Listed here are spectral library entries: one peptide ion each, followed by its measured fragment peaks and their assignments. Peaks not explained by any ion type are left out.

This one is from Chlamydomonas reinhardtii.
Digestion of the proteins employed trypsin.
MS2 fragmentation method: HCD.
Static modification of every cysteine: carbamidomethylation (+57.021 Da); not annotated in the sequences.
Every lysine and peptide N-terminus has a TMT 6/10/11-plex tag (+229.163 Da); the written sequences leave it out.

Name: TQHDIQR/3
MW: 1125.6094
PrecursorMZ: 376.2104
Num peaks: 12
110.071 100 immonium H
175.118 26 y1
230.169 79 cleaved tag
303.177 12 y2
303.222 9 a1
331.217 25 b1
356.183 7 b4 2+
416.260 25 y3
431.280 11 a2
441.264 6 b2-H2O
459.275 28 b2
531.286 27 y4
Certainty: 99%

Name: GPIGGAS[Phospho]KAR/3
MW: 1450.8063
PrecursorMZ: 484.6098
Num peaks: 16
112.087 5 immonium R-NH3
158.092 4 y1-NH3
175.118 14 y1
230.169 17 cleaved tag
287.190 11 b1
302.210 2 y3 2+
384.243 2 b2
429.260 3 y7-H3PO4 2+
451.949 100 prec-H3PO4 3+
469.332 3 a3
497.326 4 b3
534.327 10 y9-H3PO4 2+
554.350 4 b4
554.846 4 b8-H3PO4 2+
611.369 5 b5
857.512 6 y7-H3PO4
Certainty: 99%

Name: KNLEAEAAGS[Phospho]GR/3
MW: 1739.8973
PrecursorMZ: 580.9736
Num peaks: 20
112.087 3 immonium R-NH3
158.092 5 y1-NH3
175.118 7 y1
230.169 12 cleaved tag
232.139 6 y2
294.216 3 b1 2+
351.238 7 b2 2+
407.779 6 b3 2+
429.218 4 y5-H3PO4
472.300 20 b4 2+
500.256 10 y6-H3PO4
507.819 9 b5 2+
548.312 100 prec-H3PO4 3+
572.340 25 b6 2+
607.858 16 b7 2+
629.297 4 y7-H3PO4
643.376 7 b8 2+
700.334 10 y8-H3PO4
829.376 5 y9-H3PO4
1056.499 3 y11-H3PO4
Certainty: 99%

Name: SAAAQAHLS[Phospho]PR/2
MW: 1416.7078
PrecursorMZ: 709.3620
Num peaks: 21
110.071 8 immonium H
112.087 3 immonium R-NH3
175.118 13 y1
230.169 24 cleaved tag
272.171 27 y2
317.201 3 b1
341.192 3 y3-H3PO4
388.238 7 b2
433.736 3 b7 2+
459.277 9 b3
530.314 4 b4
573.316 2 b10-H3PO4 2+
658.370 17 b5
660.370 100 prec-H3PO4 2+
729.407 18 b6
838.474 6 a7
861.466 3 y8-H3PO4
866.467 9 b7
932.499 3 y9-H3PO4
1003.542 4 y10-H3PO4
1048.573 7 b9-H3PO4
Certainty: 99%

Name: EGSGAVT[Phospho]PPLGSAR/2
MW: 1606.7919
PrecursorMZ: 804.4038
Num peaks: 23
112.086 3 immonium R-NH3
175.118 17 y1
230.169 21 cleaved tag
246.154 2 y2
331.216 10 a1
359.211 16 b1
390.208 3 y4
416.232 3 b2
475.268 3 a3
503.264 5 b3
560.284 9 b4
600.345 5 y6
603.325 9 a5
631.321 19 b5
679.384 8 y7-H2O
680.369 13 y7-NH3
697.395 100 y7
702.397 5 a6
730.388 10 b6
755.410 69 prec-H3PO4 2+
780.432 5 y8-H3PO4
813.426 67 b7-H3PO4
1151.611 6 y13-H3PO4
Certainty: 99%

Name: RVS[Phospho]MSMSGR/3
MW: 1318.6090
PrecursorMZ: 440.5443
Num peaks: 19
112.087 15 immonium R-NH3
158.092 15 y1-NH3
175.118 25 y1
191.084 4 internal MS-CO
193.639 37 b1 2+
215.113 4 y2-NH3
219.079 4 internal MS
230.169 24 cleaved tag
232.139 8 y2
277.683 44 b3-H3PO4 2+
302.144 4 y3-NH3
319.171 35 y3
386.719 8 b5-H3PO4 2+
407.883 100 prec-H3PO4 3+
450.211 21 y4
468.310 10 b2-NH3
537.242 38 y5
668.282 12 y6
737.303 11 y7-H3PO4
Certainty: 99%